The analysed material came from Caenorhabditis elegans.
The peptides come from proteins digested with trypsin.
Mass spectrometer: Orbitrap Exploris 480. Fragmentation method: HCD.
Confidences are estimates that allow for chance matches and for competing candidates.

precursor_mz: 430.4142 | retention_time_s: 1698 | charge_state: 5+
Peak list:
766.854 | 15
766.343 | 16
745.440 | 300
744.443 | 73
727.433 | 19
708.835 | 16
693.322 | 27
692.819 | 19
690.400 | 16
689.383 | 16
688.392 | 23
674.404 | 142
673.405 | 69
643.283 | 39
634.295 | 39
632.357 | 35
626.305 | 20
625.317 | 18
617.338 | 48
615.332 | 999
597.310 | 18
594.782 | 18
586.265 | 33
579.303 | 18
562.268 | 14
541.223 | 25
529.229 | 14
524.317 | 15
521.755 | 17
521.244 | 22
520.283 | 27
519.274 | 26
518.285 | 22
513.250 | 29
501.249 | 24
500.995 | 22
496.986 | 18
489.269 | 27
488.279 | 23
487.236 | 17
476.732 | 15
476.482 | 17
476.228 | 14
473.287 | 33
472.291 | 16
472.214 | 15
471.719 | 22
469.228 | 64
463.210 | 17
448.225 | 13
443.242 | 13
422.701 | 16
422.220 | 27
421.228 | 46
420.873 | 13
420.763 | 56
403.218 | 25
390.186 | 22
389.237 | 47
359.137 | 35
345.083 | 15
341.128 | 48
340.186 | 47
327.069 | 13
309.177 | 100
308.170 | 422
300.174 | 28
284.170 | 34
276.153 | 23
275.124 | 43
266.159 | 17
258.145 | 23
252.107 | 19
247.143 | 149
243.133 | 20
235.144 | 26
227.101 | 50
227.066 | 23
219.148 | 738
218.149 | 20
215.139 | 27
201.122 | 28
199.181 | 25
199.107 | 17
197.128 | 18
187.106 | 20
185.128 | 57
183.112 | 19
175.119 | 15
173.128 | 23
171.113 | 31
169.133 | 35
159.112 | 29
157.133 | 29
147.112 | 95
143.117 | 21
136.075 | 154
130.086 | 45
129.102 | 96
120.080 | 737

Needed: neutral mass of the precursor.
Taking the proton mass 1.00728 off the m/z and then multiplying by 5 gives 2147.035 Da.

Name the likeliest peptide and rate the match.
FVNHNYLHYVEDPVHHK, 0.99

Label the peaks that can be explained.
- Imm-F, 120.080
- y1-H2O, 129.102
- y1-NH3, 130.086
- Imm-Y, 136.075
- y1, 147.112
- a2, 219.148
- b2, 247.143
- y2-H2O, 266.159
- y2, 284.170
- y5++, 309.177
- y3-H2O, 403.218
- y10+++, 420.873
- y3, 421.228
- y7-NH3++, 422.701
- b8++, 513.250
- b9-NH3++, 586.265
- b9++, 594.782
- b11++, 708.835
- b12++, 766.343

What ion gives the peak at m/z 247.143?
Ion b2 is the peak at m/z 247.143: the first 2 residues (FV), charge 1+.

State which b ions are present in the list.
b2, b8, b9, b11 and b12.